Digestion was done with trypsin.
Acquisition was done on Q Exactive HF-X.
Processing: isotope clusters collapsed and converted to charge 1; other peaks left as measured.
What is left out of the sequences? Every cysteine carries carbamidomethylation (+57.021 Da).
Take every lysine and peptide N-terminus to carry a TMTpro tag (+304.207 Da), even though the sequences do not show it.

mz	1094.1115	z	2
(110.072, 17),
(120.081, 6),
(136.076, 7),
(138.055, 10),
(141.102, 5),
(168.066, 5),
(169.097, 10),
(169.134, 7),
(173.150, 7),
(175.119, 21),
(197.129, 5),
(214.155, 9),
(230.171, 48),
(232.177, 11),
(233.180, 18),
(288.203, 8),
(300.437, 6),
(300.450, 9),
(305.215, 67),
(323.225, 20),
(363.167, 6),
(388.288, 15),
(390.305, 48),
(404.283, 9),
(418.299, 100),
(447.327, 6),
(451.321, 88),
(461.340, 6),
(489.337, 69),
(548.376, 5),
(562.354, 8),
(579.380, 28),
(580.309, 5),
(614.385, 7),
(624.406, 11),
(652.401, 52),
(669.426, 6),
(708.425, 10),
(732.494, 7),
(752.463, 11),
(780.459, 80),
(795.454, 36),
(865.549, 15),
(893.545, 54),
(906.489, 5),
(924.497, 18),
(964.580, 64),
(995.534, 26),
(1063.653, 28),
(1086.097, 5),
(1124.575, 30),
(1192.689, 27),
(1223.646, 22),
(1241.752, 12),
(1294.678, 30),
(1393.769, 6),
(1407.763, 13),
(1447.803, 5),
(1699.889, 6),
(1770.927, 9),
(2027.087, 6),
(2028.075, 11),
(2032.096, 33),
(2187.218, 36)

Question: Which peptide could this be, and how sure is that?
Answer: IAYQLAVEAESEQK
Confidence: 99%

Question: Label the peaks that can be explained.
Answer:
imm(Y): 136.076
whole tag: 305.215
internal AYQ: 363.167
a1: 390.305
b1: 418.299
y1: 451.321
a2: 461.340
b2: 489.337
y2-NH3: 562.354
y2: 579.380
a3: 624.406
b3: 652.401
y3: 708.425
a4: 752.463
b4: 780.459
y4: 795.454
a5: 865.549
b5: 893.545
y5-H2O: 906.489
y5: 924.497
b6: 964.580
y6: 995.534
b7: 1063.653
y7: 1124.575
b8: 1192.689
y8: 1223.646
y9: 1294.678
y10: 1407.763
parent: 2187.218

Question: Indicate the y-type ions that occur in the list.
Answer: y1, y2, y3, y4, y5, y6, y7, y8, y9 and y10.